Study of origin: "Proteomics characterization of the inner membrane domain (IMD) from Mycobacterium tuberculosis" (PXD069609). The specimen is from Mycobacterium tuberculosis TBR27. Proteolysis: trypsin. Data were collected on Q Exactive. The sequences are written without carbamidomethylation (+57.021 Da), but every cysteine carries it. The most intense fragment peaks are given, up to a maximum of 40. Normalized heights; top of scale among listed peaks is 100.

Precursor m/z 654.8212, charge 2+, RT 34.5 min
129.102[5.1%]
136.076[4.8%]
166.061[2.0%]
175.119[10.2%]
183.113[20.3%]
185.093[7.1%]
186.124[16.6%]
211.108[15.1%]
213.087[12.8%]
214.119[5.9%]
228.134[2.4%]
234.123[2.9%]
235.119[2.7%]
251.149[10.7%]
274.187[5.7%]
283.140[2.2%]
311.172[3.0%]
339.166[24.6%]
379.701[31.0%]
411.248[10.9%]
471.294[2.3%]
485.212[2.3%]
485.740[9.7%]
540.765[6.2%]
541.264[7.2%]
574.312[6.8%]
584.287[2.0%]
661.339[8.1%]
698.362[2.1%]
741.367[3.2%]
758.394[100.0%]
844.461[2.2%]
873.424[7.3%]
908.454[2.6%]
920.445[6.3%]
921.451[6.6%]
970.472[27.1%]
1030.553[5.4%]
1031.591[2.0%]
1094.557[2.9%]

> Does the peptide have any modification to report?
Yes, this peptide has cyclisation to pyroglutamate on the N-terminus.

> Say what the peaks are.
175.12 (y(1)), 274.19 (y(2)), 411.25 (y(3)), 574.31 (y(4)), 661.34 (y(5)), 758.39 (y(6)), 379.70 (y(6)^2), 873.42 (y(7)), 970.47 (y(8)), 485.74 (y(8)^2), 211.11 (b(2)), 339.17 (b(3)), 741.37 (y(6)-NH3), 540.77 (y(9)-H2O^2), 541.26 (y(9)-NH3^2), 183.11 (a(2)), 311.17 (a(3)), 185.09 (internal PS), 213.09 (internal PD), 228.13 (internal VQ), 485.21 (internal PSYH), 584.29 (internal PSYHV), 136.08 (imm Y)

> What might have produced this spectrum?
[Gln->pyro-Glu]-QVQPDPSYHVR
How sure: confident, 99%

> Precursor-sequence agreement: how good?
Error +1.5 ppm vs. calculated m/z 654.8202.

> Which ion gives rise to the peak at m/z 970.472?
Peak at m/z 970.472, assigned y(8): the last 8 residues (PDPSYHVR), charge 1+.